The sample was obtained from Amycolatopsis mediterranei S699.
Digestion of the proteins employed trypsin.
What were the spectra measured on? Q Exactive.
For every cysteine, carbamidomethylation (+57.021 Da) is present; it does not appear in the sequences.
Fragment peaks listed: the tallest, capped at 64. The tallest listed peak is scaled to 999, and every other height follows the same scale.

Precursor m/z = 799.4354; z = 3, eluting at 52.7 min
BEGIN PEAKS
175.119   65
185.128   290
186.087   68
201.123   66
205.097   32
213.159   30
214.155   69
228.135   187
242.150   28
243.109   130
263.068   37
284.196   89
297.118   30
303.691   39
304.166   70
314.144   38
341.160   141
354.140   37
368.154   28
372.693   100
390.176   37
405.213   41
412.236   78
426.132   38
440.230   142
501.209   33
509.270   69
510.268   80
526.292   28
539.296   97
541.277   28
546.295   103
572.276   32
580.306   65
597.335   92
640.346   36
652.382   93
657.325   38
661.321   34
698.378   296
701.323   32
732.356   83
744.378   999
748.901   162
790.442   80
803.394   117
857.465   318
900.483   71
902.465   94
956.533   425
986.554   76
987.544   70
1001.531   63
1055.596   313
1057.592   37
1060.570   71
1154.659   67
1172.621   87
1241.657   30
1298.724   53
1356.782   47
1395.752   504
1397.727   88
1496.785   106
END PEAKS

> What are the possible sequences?
ALVQNAGFVTPGWVVLPHSTFR
Probability: 0.99

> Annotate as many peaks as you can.
175.12 y1, 185.13 b2, 186.09 internal NA, 201.12 internal VT, 205.10 internal GF, 213.16 internal LV, 228.14 internal VQ, 243.11 internal QN, 284.20 b3, 304.17 internal GFV, 314.14 internal QNA, 341.16 internal PGW, 372.69 y6²⁺, 390.18 internal NAGF, 405.21 internal GFVT, 440.23 internal PGWV, 509.27 b5-NH3, 510.27 y4, 526.29 b5, 539.30 internal PGWVV, 580.31 b6-NH3, 597.34 b6, 652.38 internal PGWVVL, 698.38 y12²⁺, 744.38 y6, 748.90 y13²⁺, 857.47 y7, 900.48 b9, 956.53 y8, 987.54 b19²⁺, 1001.53 b10, 1055.60 y9, 1241.66 y10, 1395.75 y12, 1496.79 y13

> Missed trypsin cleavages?
None were missed.

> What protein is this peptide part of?
D-alanine--D-alanine ligase (ddl, A0A9R0PF04), residues 103 to 124.

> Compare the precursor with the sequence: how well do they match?
Using the theoretical m/z of 799.4340, one obtains an error of +1.8 ppm.